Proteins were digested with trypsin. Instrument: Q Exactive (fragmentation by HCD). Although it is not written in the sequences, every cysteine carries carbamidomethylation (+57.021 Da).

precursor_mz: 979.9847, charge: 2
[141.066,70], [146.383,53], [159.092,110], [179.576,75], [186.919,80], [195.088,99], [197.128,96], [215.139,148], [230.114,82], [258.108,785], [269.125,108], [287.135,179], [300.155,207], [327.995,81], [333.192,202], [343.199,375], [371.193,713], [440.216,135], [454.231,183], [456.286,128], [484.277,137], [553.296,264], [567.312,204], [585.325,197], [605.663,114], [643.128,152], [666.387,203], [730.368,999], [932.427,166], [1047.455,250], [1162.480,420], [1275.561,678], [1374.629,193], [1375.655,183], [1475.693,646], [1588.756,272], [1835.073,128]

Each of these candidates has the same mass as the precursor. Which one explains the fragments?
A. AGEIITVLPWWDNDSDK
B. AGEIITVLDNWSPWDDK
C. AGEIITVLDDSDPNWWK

Choose C, AGEIITVLDDSDPNWWK.

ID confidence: 99%
Marked peaks: 159.092 is immonium W, 197.128 is int IT-H2O, 215.139 is int IT, 230.114 is a(3), 258.108 is b(3), 300.155 is int GEI, 333.192 is y(2), 343.199 is a(4), 371.193 is b(4), 484.277 is b(5), 567.312 is b(6)-H2O, 585.325 is b(6), 666.387 is b(7)-H2O, 730.368 is y(5), 932.427 is y(7), 1047.455 is y(8), 1162.480 is y(9), 1275.561 is y(10), 1374.629 is y(11), 1475.693 is y(12), 1588.756 is y(13)